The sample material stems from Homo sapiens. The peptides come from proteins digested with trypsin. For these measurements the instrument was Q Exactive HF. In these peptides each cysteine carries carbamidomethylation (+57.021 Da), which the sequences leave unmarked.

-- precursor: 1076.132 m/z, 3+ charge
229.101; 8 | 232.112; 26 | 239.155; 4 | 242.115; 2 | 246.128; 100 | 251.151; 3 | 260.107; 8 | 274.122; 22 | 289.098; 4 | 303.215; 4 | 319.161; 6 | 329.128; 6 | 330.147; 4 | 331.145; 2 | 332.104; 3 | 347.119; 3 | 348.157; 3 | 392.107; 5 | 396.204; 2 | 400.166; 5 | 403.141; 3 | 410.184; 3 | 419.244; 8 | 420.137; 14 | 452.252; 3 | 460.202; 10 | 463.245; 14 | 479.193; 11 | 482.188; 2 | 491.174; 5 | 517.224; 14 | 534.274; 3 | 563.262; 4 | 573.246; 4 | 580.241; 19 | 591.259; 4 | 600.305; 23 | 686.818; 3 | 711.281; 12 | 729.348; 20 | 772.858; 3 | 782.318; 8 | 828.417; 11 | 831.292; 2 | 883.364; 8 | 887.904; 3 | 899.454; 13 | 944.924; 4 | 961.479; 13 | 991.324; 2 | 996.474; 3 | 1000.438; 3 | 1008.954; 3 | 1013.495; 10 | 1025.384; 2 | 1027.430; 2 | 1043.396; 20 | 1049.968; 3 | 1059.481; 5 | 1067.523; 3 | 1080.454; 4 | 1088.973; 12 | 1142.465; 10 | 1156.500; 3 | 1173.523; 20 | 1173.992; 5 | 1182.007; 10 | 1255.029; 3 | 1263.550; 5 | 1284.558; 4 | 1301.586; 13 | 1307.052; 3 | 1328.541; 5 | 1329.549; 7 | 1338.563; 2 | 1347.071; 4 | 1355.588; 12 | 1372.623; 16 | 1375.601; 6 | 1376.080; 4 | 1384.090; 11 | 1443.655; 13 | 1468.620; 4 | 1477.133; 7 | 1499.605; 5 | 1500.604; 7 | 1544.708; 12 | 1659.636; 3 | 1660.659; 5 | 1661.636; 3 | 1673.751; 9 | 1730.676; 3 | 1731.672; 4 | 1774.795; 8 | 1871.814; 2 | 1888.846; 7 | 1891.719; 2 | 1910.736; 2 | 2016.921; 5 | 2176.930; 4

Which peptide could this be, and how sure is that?
CIWGPSYWCQNTETAAQCNAVEHCKR [secure]

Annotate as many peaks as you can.
a2 246.128, y4 600.305, b2 274.122, y9 1173.523, y5 729.348, y11 1372.623, b4 517.224, y3 463.245, y12 1443.655, y10 1301.586, y7 899.454, y18²⁺ 1088.973, y13 1544.708, y22²⁺ 1355.588, y23²⁺ 1384.090, y6 828.417, y8 1013.495, y19²⁺ 1182.007, b3 460.202, y14 1673.751, y15 1774.795, y16 1888.846, y24²⁺ 1477.133, y20²⁺ 1263.550, internal PSY-H2O 330.147, y2 303.215, y16²⁺ 944.924, y22-NH3²⁺ 1347.071, y18-NH3²⁺ 1080.454, y10-NH3 1284.558, internal CQ 289.098, y24-NH3²⁺ 1468.620, y18 2176.930, y17²⁺ 1008.954, internal CQN 403.141, y21²⁺ 1307.052, y15²⁺ 887.904, y17-NH3²⁺ 1000.438, y20-NH3²⁺ 1255.029, y9-NH3 1156.500, internal PSY 348.157, y11²⁺ 686.818, y13²⁺ 772.858, internal WC 347.119, y8-NH3 996.474, internal GPS 242.115, y16-NH3 1871.814

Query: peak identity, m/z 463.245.
That peak, m/z 463.245, is y3: the last 3 residues (CKR), charge 1+.

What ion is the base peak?
Assignment for m/z 246.128: a2, i.e. the first 2 residues (CI), charge 1+, minus CO.

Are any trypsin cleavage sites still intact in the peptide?
1 found, after K25.

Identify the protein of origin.
Prosaposin (PSAP, P07602), residues 495 to 520.